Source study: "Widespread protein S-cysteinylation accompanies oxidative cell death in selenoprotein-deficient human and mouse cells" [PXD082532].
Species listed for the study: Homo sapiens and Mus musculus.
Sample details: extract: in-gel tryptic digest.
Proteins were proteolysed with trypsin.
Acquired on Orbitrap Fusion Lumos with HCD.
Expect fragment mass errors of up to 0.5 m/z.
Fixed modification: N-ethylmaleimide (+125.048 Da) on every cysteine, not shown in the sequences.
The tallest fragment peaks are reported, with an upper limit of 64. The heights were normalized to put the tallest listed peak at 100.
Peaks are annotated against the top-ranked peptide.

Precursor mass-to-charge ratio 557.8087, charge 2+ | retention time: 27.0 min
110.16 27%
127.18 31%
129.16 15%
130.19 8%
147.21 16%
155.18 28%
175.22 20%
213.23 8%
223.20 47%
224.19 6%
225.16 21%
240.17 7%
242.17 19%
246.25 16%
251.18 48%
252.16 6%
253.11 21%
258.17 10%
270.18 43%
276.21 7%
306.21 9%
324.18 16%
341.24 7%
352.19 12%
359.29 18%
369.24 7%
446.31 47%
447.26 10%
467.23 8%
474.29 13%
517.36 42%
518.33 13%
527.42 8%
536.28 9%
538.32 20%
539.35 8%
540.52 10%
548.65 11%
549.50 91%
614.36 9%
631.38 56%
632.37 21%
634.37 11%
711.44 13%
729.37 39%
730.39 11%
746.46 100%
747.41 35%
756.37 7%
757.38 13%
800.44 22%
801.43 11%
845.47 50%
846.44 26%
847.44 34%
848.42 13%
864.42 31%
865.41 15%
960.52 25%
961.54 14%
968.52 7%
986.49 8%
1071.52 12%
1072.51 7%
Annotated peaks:
* 147.21 = y1
* 276.21 = y2
* 517.36 = y4
* 631.38 = y5
* 746.46 = y6
* 847.44 = y7
* 960.52 = y8
* 155.18 = b1
* 369.24 = b3
* 711.44 = b6
* 968.52 = b8
* 129.16 = y1-H2O
* 258.17 = y2-H2O
* 614.36 = y5-NH3
* 729.37 = y6-NH3
* 251.18 = b2-NH3
* 352.19 = b3-NH3
* 467.23 = b4-NH3
* 127.18 = a1
* 240.17 = a2
* 341.24 = a3
* 518.33 = y4 13C
* 632.37 = y5 13C
* 730.39 = y6-NH3 13C
* 747.41 = y6 13C
* 848.42 = y7 13C
* 961.54 = y8 13C
Putative IDs:
1. [Delta:H(2)C(2)]-QLTDNLKEK [0.85]
2. something else [0.15]
Theoretical neutral mass: 1113.6030 Da; Share of listed intensity explained: 46%; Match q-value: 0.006; Protein match: CD109 antigen (CD109, Q6YHK3); Order not shown by the fragments: none